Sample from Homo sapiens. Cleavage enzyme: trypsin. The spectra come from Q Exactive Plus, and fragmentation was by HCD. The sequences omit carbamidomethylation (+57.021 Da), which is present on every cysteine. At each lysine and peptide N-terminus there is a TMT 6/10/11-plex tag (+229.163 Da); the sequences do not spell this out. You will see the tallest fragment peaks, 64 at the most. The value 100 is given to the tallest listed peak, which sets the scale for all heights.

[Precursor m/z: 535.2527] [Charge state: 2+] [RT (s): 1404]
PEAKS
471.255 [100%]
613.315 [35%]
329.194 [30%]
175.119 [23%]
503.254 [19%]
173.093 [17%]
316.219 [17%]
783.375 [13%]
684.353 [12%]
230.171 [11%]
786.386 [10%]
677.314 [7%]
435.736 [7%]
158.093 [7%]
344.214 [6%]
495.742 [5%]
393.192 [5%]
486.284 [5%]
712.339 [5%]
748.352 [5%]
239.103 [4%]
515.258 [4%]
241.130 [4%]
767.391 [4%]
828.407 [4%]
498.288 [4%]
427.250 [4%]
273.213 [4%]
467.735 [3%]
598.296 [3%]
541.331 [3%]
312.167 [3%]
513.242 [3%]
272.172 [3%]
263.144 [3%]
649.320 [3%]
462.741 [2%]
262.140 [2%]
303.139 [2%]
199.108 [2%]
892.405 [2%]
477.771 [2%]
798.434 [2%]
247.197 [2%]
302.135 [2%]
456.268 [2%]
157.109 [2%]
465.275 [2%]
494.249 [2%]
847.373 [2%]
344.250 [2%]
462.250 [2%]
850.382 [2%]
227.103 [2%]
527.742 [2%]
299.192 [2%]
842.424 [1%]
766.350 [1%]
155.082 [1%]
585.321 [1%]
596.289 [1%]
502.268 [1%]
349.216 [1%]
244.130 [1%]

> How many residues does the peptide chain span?
7 residues.

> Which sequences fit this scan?
1. NM(ox)ADAM(ox)R 98%

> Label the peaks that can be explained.
157.109 [y1-H2O]; 158.093 [y1-NH3]; 175.119 [y1]; 230.171 [intact tag]; 316.219 [a1]; 329.194 [y3-CH4SO]; 344.214 [b1]; 393.192 [y3]; 427.250 [b2-CH4SO]; 498.288 [b3-CH4SO]; 503.254 [p-CH4SO++]; 515.258 [y5-CH4SO]; 613.315 [b4-CH4SO]; 649.320 [a4]; 677.314 [b4]; 684.353 [b5-CH4SO]; 748.352 [b5]

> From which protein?
ATP-citrate synthase (ACLY, P53396), residues 555 to 561.

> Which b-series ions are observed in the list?
b1, b4 and b5.